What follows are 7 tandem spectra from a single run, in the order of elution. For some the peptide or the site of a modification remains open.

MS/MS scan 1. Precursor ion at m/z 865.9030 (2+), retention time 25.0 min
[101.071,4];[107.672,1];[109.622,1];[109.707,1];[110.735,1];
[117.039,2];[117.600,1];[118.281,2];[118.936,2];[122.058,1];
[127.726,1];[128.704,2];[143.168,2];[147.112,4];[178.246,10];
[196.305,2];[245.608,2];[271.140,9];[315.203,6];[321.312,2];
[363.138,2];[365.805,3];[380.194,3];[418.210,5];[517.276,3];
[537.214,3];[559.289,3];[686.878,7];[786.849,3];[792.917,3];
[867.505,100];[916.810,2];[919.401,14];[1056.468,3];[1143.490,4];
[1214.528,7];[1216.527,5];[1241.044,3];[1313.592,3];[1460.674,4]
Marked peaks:
- 147.112: y1
- 315.203: y3
- 537.214: y4
- 919.401: y8
- 1056.468: y9
- 1143.490: y10
- 1214.528: y11
- 1313.592: y12
- 1460.674: y13
- 271.140: b3
- 418.210: b4
- 517.276: b5
- 101.071: imm(Q)
Peptide call: AAQFVASHPGEVC[Cysteinyl]PAK [highly likely]

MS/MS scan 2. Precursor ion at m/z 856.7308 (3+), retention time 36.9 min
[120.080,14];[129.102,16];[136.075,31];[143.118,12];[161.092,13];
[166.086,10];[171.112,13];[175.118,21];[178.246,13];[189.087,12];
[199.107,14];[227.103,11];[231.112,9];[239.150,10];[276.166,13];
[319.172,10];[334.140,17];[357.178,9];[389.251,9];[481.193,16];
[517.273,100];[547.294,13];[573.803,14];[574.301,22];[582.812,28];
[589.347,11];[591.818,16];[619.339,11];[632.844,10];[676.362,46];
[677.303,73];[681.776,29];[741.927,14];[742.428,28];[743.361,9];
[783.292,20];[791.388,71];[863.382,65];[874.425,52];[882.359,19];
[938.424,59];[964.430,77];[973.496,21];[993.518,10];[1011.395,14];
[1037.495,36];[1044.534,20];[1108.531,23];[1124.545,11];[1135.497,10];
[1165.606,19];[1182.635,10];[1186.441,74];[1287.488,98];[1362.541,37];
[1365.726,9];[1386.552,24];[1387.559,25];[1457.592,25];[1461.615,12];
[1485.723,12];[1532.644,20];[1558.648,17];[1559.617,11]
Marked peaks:
- 175.118: y1
- 319.172: y3
- 517.273: y5
- 677.303: y6
- 863.382: y7
- 964.430: y8
- 1186.441: y9
- 1287.488: y10
- 1386.552: y11
- 1457.592: y12
- 1558.648: y13
- 1182.635: b10
- 591.818: b10^2
- 239.150: b2-H2O
- 120.080: b2-H2O^2
- 589.347: b5-NH3
- 993.518: b8-NH3
- 547.294: b9-H2O^2
- 1165.606: b10-NH3
- 582.812: b10-H2O^2
- 632.844: b11-NH3^2
- 1365.726: b12-NH3
- 143.118: int AV-CO
- 171.112: int AV
- 199.107: int PT
- 357.178: int VEQ
- 1387.559: y11 M+1
Peptide call: QKHLVEQFTAVTC[Cysteinyl]TWC[Carbamidomethyl]PTGSR [highly likely]

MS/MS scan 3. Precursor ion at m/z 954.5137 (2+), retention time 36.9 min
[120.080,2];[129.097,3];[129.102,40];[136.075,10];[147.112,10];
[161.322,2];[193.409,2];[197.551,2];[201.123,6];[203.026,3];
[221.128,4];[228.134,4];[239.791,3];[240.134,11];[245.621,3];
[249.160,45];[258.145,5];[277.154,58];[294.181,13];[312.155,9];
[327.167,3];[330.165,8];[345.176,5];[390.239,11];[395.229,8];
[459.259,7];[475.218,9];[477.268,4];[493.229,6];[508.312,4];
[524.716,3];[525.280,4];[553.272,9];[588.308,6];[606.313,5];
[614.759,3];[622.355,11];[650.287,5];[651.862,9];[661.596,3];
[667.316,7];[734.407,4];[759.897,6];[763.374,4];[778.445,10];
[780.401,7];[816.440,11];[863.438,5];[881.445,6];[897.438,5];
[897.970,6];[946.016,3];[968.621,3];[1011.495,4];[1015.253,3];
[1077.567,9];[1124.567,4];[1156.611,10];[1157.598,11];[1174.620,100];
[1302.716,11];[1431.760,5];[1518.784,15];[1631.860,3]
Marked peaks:
- 147.112: y1
- 294.181: y2
- 395.229: y3
- 508.312: y4
- 622.355: y5
- 778.445: y7
- 1077.567: y10
- 1174.620: y11
- 1302.716: y12
- 651.862: y12^2
- 1431.760: y13
- 1518.784: y14
- 759.897: y14^2
- 1631.860: y15
- 816.440: y15^2
- 897.970: y16^2
- 277.154: b2
- 390.239: b3
- 477.268: b4
- 606.313: b5
- 734.407: b6
- 129.102: y1-H2O
- 1156.611: y11-H2O
- 1157.598: y11-NH3
- 459.259: b4-H2O
- 588.308: b5-H2O
- 249.160: a2
- 201.123: int IS
- 228.134: int NL
- 240.134: int EK-H2O
- 258.145: int EK
- 312.155: int ISE-H2O
- 327.167: int SEK-H2O
- 330.165: int ISE
- 345.176: int SEK
- 493.229: int YISE
- 553.272: int PGNQGV
- 120.080: imm(F)
- 136.075: imm(Y)
Peptide call: IYISEKPGNQGVNLTFK [almost certain]

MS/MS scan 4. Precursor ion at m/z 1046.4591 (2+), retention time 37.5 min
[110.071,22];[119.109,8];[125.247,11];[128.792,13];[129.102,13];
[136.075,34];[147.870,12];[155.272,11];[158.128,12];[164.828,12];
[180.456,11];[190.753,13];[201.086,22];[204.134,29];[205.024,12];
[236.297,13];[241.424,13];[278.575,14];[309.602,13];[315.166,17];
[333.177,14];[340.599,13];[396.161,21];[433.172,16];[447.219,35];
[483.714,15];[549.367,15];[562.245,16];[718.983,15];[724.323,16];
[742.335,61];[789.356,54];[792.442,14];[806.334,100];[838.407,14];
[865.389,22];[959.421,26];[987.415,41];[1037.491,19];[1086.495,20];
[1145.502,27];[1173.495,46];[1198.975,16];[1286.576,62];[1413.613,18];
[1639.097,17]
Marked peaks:
- 204.134: y2
- 333.177: y3
- 447.219: y4
- 562.245: y5
- 806.334: y7
- 1413.613: y13
- 201.086: b2
- 987.415: b10
- 1173.495: b11
- 1286.576: b12
- 129.102: y1-H2O
- 315.166: y3-H2O
- 742.335: y7-CH4SO
- 433.172: b4-H2O
- 959.421: a10
- 1145.502: a11
- 110.071: imm(H)
- 136.075: imm(Y)
Peptide call: AEYSIDGGGHWLPM[Oxidation]N[Deamidated]NEGK [more likely than not] or AEYSIDGGGHWLPM[Oxidation]NN[Deamidated]EGK [less likely] or AEYSIDGGGHWLP[Oxidation]MN[Deamidated]NEGK [less likely]

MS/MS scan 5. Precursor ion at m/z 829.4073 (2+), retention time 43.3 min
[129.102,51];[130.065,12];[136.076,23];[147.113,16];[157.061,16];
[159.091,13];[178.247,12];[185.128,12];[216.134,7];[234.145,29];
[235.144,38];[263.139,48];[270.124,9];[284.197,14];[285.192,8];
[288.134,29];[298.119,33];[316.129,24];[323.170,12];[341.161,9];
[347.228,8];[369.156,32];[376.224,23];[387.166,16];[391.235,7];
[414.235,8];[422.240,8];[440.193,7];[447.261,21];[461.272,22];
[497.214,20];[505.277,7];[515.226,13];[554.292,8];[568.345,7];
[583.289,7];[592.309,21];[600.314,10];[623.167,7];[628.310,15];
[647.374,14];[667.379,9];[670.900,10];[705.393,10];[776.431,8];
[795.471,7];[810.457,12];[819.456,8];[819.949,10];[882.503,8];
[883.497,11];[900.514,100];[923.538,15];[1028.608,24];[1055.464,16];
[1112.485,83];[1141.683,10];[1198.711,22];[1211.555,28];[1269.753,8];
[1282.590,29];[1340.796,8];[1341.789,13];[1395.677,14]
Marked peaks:
- 147.113: y1
- 391.235: y3
- 505.277: y5
- 592.309: y6
- 705.393: y7
- 776.431: y8
- 1055.464: y10
- 1112.485: y11
- 1211.555: y12
- 1282.590: y13
- 1395.677: y14
- 263.139: b2
- 376.224: b3
- 447.261: b4
- 129.102: y1-H2O
- 235.144: a2
- 284.197: int VIA
- 136.076: imm(Y)
Peptide call: YVIAVGGC[Cysteinyl]AISGGPFK [highly likely]

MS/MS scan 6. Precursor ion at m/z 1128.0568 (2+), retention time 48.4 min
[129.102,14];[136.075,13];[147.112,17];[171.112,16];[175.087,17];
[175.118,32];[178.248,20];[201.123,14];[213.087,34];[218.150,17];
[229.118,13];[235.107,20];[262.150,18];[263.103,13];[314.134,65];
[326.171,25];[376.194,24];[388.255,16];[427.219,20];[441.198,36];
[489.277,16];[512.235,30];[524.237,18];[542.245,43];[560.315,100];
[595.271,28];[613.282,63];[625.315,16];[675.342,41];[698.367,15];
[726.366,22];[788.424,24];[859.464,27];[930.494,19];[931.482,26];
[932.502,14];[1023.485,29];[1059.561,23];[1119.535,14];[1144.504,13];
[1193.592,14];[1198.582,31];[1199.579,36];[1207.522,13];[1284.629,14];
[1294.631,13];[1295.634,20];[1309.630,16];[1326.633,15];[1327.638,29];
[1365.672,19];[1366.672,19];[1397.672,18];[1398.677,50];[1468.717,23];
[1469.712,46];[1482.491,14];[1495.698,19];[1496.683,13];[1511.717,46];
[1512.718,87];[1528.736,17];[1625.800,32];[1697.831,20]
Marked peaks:
- 175.118: y1
- 262.150: y2
- 1397.672: y12
- 1511.717: y14
- 1625.800: y15
- 1193.592: b12
- 1469.712: b14
- 726.366: b14-H2O^2
- 136.075: imm(Y)
- 1398.677: y12 M+1
- 1512.718: y14 M+1
Peptide call: AGISYHNGGHKAYLSMAYASR via the M+1 peak [less likely] or MIISIWRC[Carbamidomethyl]ESVGFATQNSR [less likely]

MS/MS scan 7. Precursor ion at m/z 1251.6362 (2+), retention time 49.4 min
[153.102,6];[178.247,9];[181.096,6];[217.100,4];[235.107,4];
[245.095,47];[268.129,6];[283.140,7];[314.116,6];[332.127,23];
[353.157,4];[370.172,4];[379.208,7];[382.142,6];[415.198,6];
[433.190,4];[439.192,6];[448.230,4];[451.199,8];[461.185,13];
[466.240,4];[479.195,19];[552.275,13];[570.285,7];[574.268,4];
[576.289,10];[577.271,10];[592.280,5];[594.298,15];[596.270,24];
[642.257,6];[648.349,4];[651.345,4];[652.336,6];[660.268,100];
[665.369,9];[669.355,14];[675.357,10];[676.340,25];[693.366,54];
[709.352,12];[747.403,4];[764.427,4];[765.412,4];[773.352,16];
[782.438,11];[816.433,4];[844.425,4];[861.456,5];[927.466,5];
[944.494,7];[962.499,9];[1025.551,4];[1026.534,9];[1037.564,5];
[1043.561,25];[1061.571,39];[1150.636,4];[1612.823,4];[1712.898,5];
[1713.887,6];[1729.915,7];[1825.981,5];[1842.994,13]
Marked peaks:
- 660.268: y5
- 773.352: y6
- 379.208: b3
- 466.240: b4
- 594.298: b5
- 693.366: b6
- 861.456: b8
- 962.499: b9
- 1061.571: b10
- 1729.915: b17
- 1842.994: b18
- 596.270: y5-CH4SO
- 642.257: y5-H2O
- 709.352: y6-CH4SO
- 448.230: b4-H2O
- 576.289: b5-H2O
- 577.271: b5-NH3
- 675.357: b6-H2O
- 676.340: b6-NH3
- 844.425: b8-NH3
- 944.494: b9-H2O
- 1043.561: b10-H2O
- 1712.898: b17-NH3
- 1825.981: b18-NH3
- 665.369: a6
- 217.100: int PM[Oxidation]-CO
- 235.107: int SF
- 245.095: int PM[Oxidation]
- 283.140: int PAN
- 314.116: int PM[Oxidation]S-H2O
- 332.127: int PM[Oxidation]S
- 353.157: int HSQ
- 370.172: int PANS
- 382.142: int M[Oxidation]SF
- 479.195: int PM[Oxidation]SF
- 570.285: int PANSSI
- 1713.887: b17-NH3 M+1
Peptide call: QLHSQVPATVPANSSIVLPM[Oxidation]SFY [highly likely]

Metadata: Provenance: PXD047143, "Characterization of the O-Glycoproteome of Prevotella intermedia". Organism of origin: Prevotella intermedia ATCC 25611 = DSM 20706. Conditions of this sample: strain: ATCC 25611. The proteins were cleaved with trypsin. Analysis was carried out on Orbitrap Fusion Lumos.